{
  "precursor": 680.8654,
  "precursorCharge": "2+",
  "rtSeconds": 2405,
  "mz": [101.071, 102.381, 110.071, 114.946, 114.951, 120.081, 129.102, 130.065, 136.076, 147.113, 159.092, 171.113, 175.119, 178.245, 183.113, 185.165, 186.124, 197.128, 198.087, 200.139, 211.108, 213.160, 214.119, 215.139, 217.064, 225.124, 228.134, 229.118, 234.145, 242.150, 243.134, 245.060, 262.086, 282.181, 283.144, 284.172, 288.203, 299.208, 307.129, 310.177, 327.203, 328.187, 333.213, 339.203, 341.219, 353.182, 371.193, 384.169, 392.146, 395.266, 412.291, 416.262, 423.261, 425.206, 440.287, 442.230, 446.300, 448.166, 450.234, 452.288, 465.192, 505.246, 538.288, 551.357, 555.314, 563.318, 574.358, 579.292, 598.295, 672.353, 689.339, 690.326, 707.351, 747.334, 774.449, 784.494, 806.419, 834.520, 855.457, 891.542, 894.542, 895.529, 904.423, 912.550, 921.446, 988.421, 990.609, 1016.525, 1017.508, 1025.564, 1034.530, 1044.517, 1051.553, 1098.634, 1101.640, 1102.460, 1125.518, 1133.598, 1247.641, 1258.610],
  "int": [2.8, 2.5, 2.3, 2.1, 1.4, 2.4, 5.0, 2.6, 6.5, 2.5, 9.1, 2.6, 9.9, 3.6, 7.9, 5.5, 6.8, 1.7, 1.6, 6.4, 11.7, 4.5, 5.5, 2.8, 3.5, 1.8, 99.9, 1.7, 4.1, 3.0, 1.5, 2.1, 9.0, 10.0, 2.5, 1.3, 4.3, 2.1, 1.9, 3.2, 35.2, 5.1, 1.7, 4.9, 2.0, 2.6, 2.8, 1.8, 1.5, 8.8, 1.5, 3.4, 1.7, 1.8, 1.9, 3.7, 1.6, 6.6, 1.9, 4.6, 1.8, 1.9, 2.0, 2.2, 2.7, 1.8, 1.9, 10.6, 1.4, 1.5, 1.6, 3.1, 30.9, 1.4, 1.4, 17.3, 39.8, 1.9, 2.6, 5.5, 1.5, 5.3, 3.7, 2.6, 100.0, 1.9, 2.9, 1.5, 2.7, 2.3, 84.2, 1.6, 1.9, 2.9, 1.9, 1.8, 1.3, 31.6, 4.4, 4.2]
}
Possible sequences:
1) LNVLDVQM(+31.99)QIR, high, 90%
Mods: dioxidation on M8; Chemical formula: C57H101N17O19S; Error: -1.3 ppm; Intensity explained: 72%; Bonds covered: 10 of 10; From protein: 1,4-dihydroxy-2-naphthoyl-CoA synthase (menB, A0A2A6EHD2); Neutral mass: 1359.716 Da; Stretches of unproven order: none
Peak identities: 101.071 = Q immonium | 175.119 = y1 | 185.165 = int VL-CO | 186.124 = int NV-CO | 200.139 = a2 | 211.108 = b2-NH3 | 213.160 = int VL | 214.119 = int NV | 228.134 = b2 | 229.118 = int LD | 242.150 = int QI | 288.203 = y2 | 299.208 = a3 | 310.177 = b3-NH3 | 327.203 = b3 | 328.187 = int VLD | 412.291 = a4 | 416.262 = y3 | 423.261 = b4-NH3 | 440.287 = b4 | 442.230 = int NVLD | 538.288 = b5-NH3 | 555.314 = b5 | 579.292 = y4 | 672.353 = parent-NH3++ | 690.326 = y5-NH3 | 707.351 = y5 | 806.419 = y6 | 904.423 = y7-NH3 | 921.446 = y7 | 1016.525 = y8-H2O | 1017.508 = y8-NH3 | 1034.530 = y8 | 1133.598 = y9 | 1247.641 = y10

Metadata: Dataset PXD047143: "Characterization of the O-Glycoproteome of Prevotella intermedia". The analysed material came from Prevotella intermedia ATCC 25611 = DSM 20706. Recorded for this sample: strain: ATCC 25611. The protein sample was treated with trypsin for digestion. Instrument and fragmentation method: Orbitrap Fusion Lumos, HCD.